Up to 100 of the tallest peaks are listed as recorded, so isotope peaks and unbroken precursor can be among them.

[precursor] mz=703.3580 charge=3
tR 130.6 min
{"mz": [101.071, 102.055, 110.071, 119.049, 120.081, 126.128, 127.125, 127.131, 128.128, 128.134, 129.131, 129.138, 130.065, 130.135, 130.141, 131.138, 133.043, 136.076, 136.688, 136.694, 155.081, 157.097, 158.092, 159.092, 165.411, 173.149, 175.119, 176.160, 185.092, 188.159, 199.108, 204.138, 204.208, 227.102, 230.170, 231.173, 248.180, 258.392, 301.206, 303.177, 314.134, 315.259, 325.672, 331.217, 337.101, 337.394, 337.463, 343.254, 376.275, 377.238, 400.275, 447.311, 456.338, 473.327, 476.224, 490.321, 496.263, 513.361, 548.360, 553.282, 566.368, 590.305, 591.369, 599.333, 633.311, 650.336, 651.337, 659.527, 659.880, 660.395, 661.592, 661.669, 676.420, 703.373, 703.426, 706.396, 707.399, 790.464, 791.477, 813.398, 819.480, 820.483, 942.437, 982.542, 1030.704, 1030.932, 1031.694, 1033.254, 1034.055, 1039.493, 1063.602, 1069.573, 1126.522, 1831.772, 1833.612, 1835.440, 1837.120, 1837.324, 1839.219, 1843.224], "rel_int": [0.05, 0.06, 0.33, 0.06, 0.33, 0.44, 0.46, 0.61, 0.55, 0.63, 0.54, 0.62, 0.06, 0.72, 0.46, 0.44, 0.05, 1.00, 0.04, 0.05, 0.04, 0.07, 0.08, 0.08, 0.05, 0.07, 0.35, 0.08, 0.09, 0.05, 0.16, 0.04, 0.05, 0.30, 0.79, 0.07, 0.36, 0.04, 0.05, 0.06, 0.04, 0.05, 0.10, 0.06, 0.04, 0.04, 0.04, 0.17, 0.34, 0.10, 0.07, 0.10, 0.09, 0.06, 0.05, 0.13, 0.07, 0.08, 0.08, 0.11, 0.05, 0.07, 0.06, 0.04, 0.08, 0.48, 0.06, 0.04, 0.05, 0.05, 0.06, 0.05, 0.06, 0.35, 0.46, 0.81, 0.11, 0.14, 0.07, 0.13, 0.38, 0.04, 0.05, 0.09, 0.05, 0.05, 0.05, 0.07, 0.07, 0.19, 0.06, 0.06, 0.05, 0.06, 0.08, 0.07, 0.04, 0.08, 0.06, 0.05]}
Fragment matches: 175.12 (y1) | 496.26 (y4) | 553.28 (y5) | 650.34 (y6) | 325.67 (y6++) | 813.40 (y7) | 942.44 (y8) | 1039.49 (y9) | 1126.52 (y10) | 377.24 (b1) | 490.32 (b2) | 591.37 (b3) | 706.40 (b4) | 819.48 (b5) | 982.54 (b6) | 1069.57 (b7) | 158.09 (y1-NH3) | 633.31 (y6-NH3) | 155.08 (internal PG) | 157.10 (internal SP-CO) | 185.09 (internal SP) | 199.11 (internal PE-CO) | 227.10 (internal PE) | 314.13 (internal SPE) | 476.22 (internal PGPSH) | 102.06 (immonium E) | 110.07 (immonium H) | 120.08 (immonium F) | 136.08 (immonium Y) | 230.17 (tag ion) | 126.13 (tag reporter) | 127.13 (tag reporter) | 127.13 (tag reporter) | 128.13 (tag reporter) | 128.13 (tag reporter) | 129.13 (tag reporter) | 129.14 (tag reporter) | 130.14 (tag reporter) | 130.14 (tag reporter) | 131.14 (tag reporter) | 231.17 (tag ion isotope) | 651.34 (y6 isotope) | 707.40 (b4 isotope) | 820.48 (b5 isotope)
Top hit: (tmt)-FLTDLYSPEYPGPSHR
Match probability: 99%
Next best: n/a
Mods: a TMT 6/10/11-plex tag on the N-terminus; Chemical formula: C95[13C]4H143N22[15N]O28; Calculated mass: 2107.0577 Da; Precursor error: -2.6 ppm; Explained intensity: 72%; Cleavages seen: 13 of 15; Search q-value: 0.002; From protein: Septin-7 (Septin7, O55131); Protein positions: 70-85; Taxon: Mus musculus; Precursor neutral mass: 2107.052 Da; Cleavage: one end was not made by the enzyme; Order not shown by the fragments: P13-H15

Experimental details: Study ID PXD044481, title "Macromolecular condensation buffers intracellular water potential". Sample origin: Mus musculus. Sample details: material: primary lung fibroblasts; tmt channels: control, hypoosmotic, hyperosmotic, low temperature, high temperature (duplicates) mixed in one run. Digested with trypsin. The measurements used Q Exactive as the mass spectrometer and HCD for fragmentation.